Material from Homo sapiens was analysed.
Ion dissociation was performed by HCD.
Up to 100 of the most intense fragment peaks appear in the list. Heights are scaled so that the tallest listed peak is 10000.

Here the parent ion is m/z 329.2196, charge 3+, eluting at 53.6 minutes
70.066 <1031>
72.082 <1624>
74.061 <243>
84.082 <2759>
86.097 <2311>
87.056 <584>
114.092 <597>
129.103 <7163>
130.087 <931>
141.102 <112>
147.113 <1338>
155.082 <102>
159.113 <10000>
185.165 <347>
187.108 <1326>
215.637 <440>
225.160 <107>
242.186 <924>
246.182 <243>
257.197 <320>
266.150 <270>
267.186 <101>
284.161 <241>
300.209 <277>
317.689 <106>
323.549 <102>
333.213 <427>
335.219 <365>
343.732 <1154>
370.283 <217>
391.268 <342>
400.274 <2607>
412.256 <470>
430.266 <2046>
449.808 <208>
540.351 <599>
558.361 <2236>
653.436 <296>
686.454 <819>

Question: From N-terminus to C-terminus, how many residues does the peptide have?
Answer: The peptide has 9 residues.

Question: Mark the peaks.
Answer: y1 147.113; y1(2+) 74.061; y2 246.182; y3 333.213; y4 430.266; y4(2+) 215.637; y5 558.361; y6 686.454; y6(2+) 343.732; y7(2+) 400.274; y7(3+) 267.186; y8(2+) 449.808; y8(3+) 300.209; b2 187.108; b6 653.436; y1-H2O 129.103; y1-NH3 130.087; y4-H2O 412.256; y5-H2O 540.351; y6-NH3(2+) 335.219; y7-H2O(2+) 391.268; a2 159.113; int. LK 242.186; int. KK 257.197; int. PSV-H2O 266.150; int. PSV 284.161; int. LKK 370.283; P immonium 70.066; V immonium 72.082; K-NH3 immonium 84.082; L/I immonium 86.097

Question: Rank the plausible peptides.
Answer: SVLKKPSVK
Est. probability: 99%
Could also be: none in contention